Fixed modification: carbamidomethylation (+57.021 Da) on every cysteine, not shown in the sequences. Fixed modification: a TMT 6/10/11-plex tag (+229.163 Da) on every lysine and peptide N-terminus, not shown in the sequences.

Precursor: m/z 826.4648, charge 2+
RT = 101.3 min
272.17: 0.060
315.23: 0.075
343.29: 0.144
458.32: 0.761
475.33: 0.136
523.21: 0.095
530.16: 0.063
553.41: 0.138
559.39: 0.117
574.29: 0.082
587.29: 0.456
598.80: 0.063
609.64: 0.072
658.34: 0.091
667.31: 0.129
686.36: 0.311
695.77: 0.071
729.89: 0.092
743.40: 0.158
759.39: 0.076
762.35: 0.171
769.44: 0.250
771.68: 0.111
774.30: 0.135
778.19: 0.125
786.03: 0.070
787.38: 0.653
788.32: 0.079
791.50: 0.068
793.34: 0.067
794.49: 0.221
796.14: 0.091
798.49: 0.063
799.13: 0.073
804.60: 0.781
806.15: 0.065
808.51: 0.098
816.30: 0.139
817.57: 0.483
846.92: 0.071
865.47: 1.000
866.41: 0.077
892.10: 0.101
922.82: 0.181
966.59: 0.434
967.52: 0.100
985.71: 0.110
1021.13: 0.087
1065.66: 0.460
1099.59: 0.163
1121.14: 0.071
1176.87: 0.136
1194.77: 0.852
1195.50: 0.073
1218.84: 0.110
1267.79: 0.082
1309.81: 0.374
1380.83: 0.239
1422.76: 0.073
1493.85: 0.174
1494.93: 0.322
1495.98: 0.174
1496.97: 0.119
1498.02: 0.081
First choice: LDEVTPTGGPALPR
Assignment confidence: near certain
Mods: only the fixed ones; Molecular formula: C70[13C]4H123N18[15N]O23; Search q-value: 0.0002; Taxon: Paratrimastix pyriformis; Observed mass: 1650.915 Da; Order taken from the database: P6-T7, P10-A11, P13-R14
Peaks accounted for: 272.17 = y2 | 553.41 = y5 | 667.31 = y7 | 865.47 = y9 | 966.59 = y10 | 1065.66 = y11 | 1194.77 = y12 | 1309.81 = y13 | 343.29 = b1 | 458.32 = b2 | 587.29 = b3 | 686.36 = b4 | 787.38 = b5 | 985.71 = b7 | 1099.59 = b9 | 1267.79 = b11 | 1380.83 = b12 | 769.44 = b5-18 | 315.23 = a1 | 559.39 = a3 | 658.34 = a4 | 759.39 = a5 | 817.57 = parent-18(2+) | 788.32 = b5 13C | 866.41 = y9 13C

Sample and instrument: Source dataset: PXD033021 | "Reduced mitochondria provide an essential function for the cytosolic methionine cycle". Taxon: Paratrimastix pyriformis. Sample details: material: cells; tmt channels: differential centrifugation subcellular fractions (LOPIT). Protein digestion was performed with trypsin. Fragment spectra were generated by CID and measured on Orbitrap Fusion. Fragments were measured at unit resolution, so match them within 0.5 m/z.